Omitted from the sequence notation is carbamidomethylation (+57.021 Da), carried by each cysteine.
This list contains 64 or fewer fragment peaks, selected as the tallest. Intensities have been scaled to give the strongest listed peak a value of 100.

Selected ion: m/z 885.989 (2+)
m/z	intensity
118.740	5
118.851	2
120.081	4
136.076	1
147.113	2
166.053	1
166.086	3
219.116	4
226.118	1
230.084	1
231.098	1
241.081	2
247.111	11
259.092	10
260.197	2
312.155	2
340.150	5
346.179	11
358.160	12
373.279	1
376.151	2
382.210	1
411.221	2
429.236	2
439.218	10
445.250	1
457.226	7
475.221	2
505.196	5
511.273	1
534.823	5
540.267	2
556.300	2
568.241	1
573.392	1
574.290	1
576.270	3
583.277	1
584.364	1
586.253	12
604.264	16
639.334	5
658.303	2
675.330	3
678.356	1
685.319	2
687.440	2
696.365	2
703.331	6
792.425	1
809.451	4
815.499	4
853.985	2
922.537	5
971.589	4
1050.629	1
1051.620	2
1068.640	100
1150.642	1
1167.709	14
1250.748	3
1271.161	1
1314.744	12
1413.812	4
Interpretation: EEVVM[Oxidation]VPGVQNSLLLK
Estimated confidence: confident, 99%
Modified residues: oxidation on M5
Molecular formula: C78H135N19O25S
Monoisotopic mass: 1769.9597 Da
Intensity explained: 83%
Backbone bonds with an ion: 12 of 15
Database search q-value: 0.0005
Source protein: Collagen alpha-1(XIV) chain (Col14a1, A6HRH1)
Protein positions: 779-794
Observed mass: 1769.963 Da
Order not fixed by the main ion series: G8-V9, S12-L13
Annotated peaks: 1068.640 (y10), 604.264 (b5), 1167.709 (y11), 358.160 (b3), 1314.744 (y12), 586.253 (b5-H2O), 247.111 (VM[Oxidation] internal), 346.179 (VVM[Oxidation] internal), 259.092 (b2), 439.218 (b4-H2O), 457.226 (b4), 703.331 (b6), 534.823 (y10++), 340.150 (b3-H2O), 639.334 (b6-CH4SO), 1413.812 (y13), 815.499 (y7), 219.116 (VM[Oxidation]-CO internal), 971.589 (y9), 1250.748 (y12-CH4SO), 576.270 (a5), 1051.620 (y10-NH3), 853.985 (precursor-CH4SO++), 687.440 (y6), 260.197 (y2), 475.221 (EVVM[Oxidation] internal), 540.267 (b5-CH4SO), 147.113 (y1), 685.319 (b6-H2O), 241.081 (b2-H2O), 429.236 (a4), 373.279 (y3), 1050.629 (y10-H2O), 382.210 (PGVQ internal), 445.250 (VVM[Oxidation]V internal), 584.364 (y11++), 231.098 (a2), 573.392 (y5)

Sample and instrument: Source organism: Rattus norvegicus. Sample conditions: material: decellularized polycaprolactone fiber reinforced biotube. The peptides come from proteins digested with trypsin. Instrument = Orbitrap Fusion; fragmentation = HCD.